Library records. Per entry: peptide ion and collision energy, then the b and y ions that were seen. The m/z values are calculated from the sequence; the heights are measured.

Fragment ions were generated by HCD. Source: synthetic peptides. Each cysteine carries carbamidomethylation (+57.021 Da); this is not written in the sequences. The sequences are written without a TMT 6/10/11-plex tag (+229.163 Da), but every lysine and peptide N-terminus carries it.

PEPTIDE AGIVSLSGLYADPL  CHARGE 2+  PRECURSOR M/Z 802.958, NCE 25
229.1547; 100 <y(2)>
344.1816; 14 <y(3)>
471.3128; 2 <b(3)>
570.3813; 6 <b(4)>
578.2820; 3 <y(5)>
657.4133; 3 <b(5)>
770.4974; 8 <b(6)>
857.5294; 7 <b(7)>
914.5508; 15 <b(8)>
1027.6349; 23 <b(9)>
1190.6982; 9 <b(10)>
1261.7354; 14 <b(11)>
1376.7623; 61 <b(12)>

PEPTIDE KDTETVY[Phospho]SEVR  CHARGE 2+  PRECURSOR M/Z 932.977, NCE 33
175.1190; 73 <y(1)>
274.1874; 100 <y(2)>
403.2299; 5 <y(3)>
490.2620; 10 <y(4)>
517.3001; 4 <b(5)^2>
566.8344; 11 <b(6)^2>
587.4281; 39 <b(1)>
688.3492; 7 <b(7)^2>
702.4550; 98 <b(2)>
731.8652; 4 <b(8)^2>
733.2916; 11 <y(5)>
796.3865; 23 <b(9)^2>
803.5027; 6 <b(3)>
832.3600; 9 <y(6)>
845.9207; 27 <b(10)^2>
1033.5930; 8 <b(5)>
1062.4503; 4 <y(8)>
1132.6614; 9 <b(6)>
1163.4980; 49 <y(9)>
1278.5249; 15 <y(10)>
1591.7657; 8 <b(9)>

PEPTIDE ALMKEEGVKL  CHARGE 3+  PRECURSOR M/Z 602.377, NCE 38
301.2073; 97 <b(1)>
414.2914; 62 <b(2)>
451.7985; 28 <b(4)^2>
489.3598; 55 <y(2)>
516.3198; 62 <b(5)^2>
545.3318; 34 <b(3)>
580.8411; 100 <b(6)^2>
588.4282; 14 <y(3)>
609.3519; 48 <b(7)^2>
630.9000; 34 <y(7)^2>
645.4497; 66 <y(4)>
658.8860; 34 <b(8)^2>
696.4203; 41 <y(8)^2>
752.9623; 62 <y(9)^2>
774.4922; 28 <y(5)>
903.5349; 24 <y(6)>
1031.6323; 3 <b(5)>
1160.6749; 7 <b(6)>
1316.7648; 3 <b(8)>

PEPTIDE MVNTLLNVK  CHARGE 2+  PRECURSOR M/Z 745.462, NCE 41
361.2107; 100 <b(1)>
376.2757; 64 <y(1)>
460.2791; 42 <b(2)>
475.3441; 30 <y(2)>
574.3220; 53 <b(3)>
589.3871; 42 <y(3)>
675.3697; 64 <b(4)>
702.4711; 27 <y(4)>
788.4538; 51 <b(5)>
815.5552; 11 <y(5)>
901.5378; 28 <b(6)>
916.6029; 7 <y(6)>
1015.5807; 22 <b(7)>
1030.6458; 10 <y(7)>
1114.6492; 6 <b(8)>
1129.7142; 5 <y(8)>

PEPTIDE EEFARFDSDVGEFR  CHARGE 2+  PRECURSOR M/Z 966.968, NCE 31
175.1190; 27 <y(1)>
322.1874; 73 <y(2)>
607.3198; 100 <y(5)>
809.3788; 45 <y(7)>
1124.5574; 18 <b(7)>
1326.6163; 18 <b(9)>